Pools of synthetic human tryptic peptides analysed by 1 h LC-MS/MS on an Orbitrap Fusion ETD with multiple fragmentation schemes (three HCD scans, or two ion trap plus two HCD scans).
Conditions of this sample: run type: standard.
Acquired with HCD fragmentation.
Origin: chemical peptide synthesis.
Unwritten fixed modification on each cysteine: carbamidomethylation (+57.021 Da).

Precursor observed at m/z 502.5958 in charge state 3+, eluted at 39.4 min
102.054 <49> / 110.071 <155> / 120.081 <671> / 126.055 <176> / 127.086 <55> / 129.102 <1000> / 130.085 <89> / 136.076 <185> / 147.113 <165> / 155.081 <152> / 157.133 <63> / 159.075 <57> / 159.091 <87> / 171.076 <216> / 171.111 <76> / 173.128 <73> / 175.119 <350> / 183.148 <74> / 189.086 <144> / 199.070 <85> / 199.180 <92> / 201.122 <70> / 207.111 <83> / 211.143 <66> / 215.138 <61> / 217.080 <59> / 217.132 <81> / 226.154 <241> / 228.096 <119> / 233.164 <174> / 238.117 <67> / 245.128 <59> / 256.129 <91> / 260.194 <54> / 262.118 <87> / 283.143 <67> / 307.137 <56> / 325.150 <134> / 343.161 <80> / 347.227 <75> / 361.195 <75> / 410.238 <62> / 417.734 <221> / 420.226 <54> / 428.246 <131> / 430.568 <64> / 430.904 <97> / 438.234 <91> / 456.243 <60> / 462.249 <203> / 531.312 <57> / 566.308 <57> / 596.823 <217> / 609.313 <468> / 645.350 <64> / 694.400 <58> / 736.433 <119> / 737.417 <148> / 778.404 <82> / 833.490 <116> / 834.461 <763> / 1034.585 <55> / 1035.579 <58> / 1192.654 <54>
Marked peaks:
102.054: a_1
120.081: Imm-F
127.086: int. PG-CO
155.081: int. PG
159.075: int. GT
159.091: Imm-W
173.128: int. SL-CO
175.119: y_1
183.148: int. LP-CO
189.086: a_2
199.070: b_2-H2O
201.122: int. SL
211.143: int. LP
217.080: b_2
226.154: int. PK
238.117: int. PGT-H2O
256.129: int. PGT
343.161: int. SPGT
361.195: y_2
417.734: y_6²⁺
430.568: y_11³⁺
430.904: y_11³⁺ M+1
456.243: int. PGTSL
462.249: y_3
596.823: y_10²⁺
609.313: y_4
645.350: y_11²⁺
737.417: y_5
834.461: y_6
1034.585: y_8
1192.654: y_10
Candidate sequences:
- ESPGTSLPKFTWR, very high
Modified residues: none
Elemental formula: C69H104N18O20
Monoisotopic mass: 1504.7674 Da
Error: -1.2 ppm
Matched intensity: 54%